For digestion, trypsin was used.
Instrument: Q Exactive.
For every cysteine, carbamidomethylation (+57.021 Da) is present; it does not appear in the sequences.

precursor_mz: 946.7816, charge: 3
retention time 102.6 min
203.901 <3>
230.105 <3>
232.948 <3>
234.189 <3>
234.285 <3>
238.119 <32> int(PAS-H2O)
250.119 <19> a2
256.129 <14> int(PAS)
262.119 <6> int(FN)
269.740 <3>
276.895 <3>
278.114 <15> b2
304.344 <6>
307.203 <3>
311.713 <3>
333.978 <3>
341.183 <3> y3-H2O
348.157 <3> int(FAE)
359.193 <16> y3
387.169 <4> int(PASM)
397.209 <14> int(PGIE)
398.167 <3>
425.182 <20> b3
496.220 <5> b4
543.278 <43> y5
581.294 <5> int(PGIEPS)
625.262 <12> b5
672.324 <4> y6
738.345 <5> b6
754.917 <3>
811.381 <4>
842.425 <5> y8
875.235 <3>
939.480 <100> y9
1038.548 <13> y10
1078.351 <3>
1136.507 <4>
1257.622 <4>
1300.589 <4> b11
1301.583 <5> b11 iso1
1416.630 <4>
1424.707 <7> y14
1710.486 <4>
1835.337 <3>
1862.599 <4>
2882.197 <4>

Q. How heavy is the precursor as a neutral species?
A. The expression (m/z − 1.00728) × 3 evaluates to 2837.323 Da.

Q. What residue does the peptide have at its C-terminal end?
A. Lysine (K)

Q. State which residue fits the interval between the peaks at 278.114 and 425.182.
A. Observed difference: 147.068. Matching residue: phenylalanine (F). Residue mass: 147.068.

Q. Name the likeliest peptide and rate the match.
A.
#1 NYFAEIEQSAFNPASMVPGIEPSPDK, probability 99%

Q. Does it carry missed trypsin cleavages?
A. It has none.

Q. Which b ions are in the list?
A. b2, b3, b4, b5, b6 and b11.

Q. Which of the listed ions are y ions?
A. y3, y5, y6, y8, y9, y10 and y14.

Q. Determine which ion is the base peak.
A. Assignment for m/z 939.480: y9, i.e. the last 9 residues (PGIEPSPDK), charge 1+.